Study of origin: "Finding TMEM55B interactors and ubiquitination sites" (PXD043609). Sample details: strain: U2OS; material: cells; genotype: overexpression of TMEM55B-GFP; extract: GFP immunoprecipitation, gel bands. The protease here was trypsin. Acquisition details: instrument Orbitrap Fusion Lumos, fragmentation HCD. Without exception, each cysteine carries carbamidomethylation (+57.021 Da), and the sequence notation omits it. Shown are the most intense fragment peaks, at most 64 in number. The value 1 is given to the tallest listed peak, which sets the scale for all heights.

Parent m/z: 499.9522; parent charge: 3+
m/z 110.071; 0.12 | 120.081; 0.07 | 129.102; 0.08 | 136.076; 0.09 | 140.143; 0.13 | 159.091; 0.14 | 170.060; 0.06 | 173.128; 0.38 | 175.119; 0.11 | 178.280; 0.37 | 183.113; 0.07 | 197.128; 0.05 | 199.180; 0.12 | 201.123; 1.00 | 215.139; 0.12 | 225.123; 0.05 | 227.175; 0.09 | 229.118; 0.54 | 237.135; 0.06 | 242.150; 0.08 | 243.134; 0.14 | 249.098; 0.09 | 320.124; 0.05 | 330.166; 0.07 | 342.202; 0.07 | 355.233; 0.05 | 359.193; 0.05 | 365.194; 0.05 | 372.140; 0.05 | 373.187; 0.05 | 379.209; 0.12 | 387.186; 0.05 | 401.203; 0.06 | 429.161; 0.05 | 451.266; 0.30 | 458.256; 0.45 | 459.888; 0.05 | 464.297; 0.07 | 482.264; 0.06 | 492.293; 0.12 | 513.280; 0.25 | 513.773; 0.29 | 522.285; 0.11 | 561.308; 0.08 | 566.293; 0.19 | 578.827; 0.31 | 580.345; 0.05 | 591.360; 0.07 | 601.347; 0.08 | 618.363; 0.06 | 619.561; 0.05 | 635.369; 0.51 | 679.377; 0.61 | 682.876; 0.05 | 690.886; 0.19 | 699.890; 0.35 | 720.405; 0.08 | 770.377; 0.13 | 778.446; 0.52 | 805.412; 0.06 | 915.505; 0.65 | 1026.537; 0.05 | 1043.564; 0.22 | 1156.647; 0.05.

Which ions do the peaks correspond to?
175.12 [y1]; 451.27 [y3]; 566.29 [y4]; 679.38 [y5]; 778.45 [y6]; 915.51 [y7]; 458.26 [y7 2+]; 1043.56 [y8]; 522.29 [y8 2+]; 1156.65 [y9]; 578.83 [y9 2+]; 635.37 [y10 2+]; 699.89 [y11 2+]; 229.12 [b2]; 342.20 [b3]; 720.41 [b6]; 1026.54 [y8-NH3]; 513.28 [y8-H2O 2+]; 513.77 [y8-NH3 2+]; 690.89 [y11-H2O 2+]; 201.12 [a2]; 199.18 [internal-IL-CO]; 215.14 [internal-EI-CO]; 225.12 [internal-EI-H2O]; 227.18 [internal-IL]; 237.14 [internal-HV]; 242.15 [internal-LQ]; 243.13 [internal-EI]; 355.23 [internal-ILQ]; 365.19 [internal-QHV]; 379.21 [internal-LQH]; 492.29 [internal-ILQH]; 110.07 [Imm-H]; 136.08 [Imm-Y]

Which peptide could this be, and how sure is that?
VEILQHVIDYIR (prob. 99%)

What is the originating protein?
DNA-binding protein inhibitor ID-1 (ID1, P41134), residues 92 to 103.

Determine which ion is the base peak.
m/z 201.123 corresponds to a2, i.e. the first 2 residues (VE), charge 1+, minus CO.

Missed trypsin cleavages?
No missed sites.